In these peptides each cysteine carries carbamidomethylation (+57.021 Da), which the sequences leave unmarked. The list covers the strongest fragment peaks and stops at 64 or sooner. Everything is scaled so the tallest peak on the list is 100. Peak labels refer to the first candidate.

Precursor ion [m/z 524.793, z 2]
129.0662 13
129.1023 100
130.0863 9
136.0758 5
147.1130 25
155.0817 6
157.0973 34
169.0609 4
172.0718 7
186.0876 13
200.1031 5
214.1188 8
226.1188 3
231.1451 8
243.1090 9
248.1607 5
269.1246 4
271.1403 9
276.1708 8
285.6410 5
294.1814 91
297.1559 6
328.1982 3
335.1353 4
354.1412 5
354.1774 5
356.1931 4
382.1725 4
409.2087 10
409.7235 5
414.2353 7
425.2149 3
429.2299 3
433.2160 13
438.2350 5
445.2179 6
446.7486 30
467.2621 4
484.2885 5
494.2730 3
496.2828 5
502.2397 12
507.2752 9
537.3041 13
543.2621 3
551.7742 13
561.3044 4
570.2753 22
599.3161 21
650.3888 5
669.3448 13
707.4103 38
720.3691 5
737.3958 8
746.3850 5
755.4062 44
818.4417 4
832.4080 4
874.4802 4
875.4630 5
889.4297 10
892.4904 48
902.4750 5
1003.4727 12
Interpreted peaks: 147.1130 y_1 | 294.1814 y_2 | 409.2087 y_3 | 537.3041 y_4 | 650.3888 y_5 | 707.4103 y_6 | 892.4904 y_8 | 446.7486 y_8^2+ | 496.2828 y_9^2+ | 157.0973 b_2 | 214.1188 b_3 | 755.4062 b_8 | 902.4750 b_9 | 130.0863 y_1-NH3 | 276.1708 y_2-H2O | 818.4417 y_7-NH3 | 409.7235 y_7-NH3^2+ | 874.4802 y_8-H2O | 875.4630 y_8-NH3 | 438.2350 y_8-NH3^2+ | 382.1725 b_5-NH3 | 494.2730 b_6-H2O | 737.3958 b_8-H2O | 129.1023 a_2 | 186.0876 internal-GQ | 243.1090 internal-GQG | 356.1931 internal-GQGI | 414.2353 internal-GIKD
Proposed sequence: GVGQGIKDFK, almost certain
Formula: C47H77N13O14
Calculated monoisotopic mass: 1047.5713 Da
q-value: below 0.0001
Organism: Sulfurospirillum multivorans
Neutral mass: 1047.571 Da
Order not fixed by the main ion series: none

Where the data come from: Species listed for the study: Sulfurospirillum multivorans and Sulfurospirillum cavolei NBRC 109482. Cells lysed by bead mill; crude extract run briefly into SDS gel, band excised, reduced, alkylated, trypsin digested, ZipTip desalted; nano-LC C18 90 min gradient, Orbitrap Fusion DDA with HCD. Experimental condition: material: cells; extract: crude extract, short SDS gel cleanup. Proteolysis was carried out with trypsin. Fragment spectra were generated by HCD and measured on Orbitrap Fusion.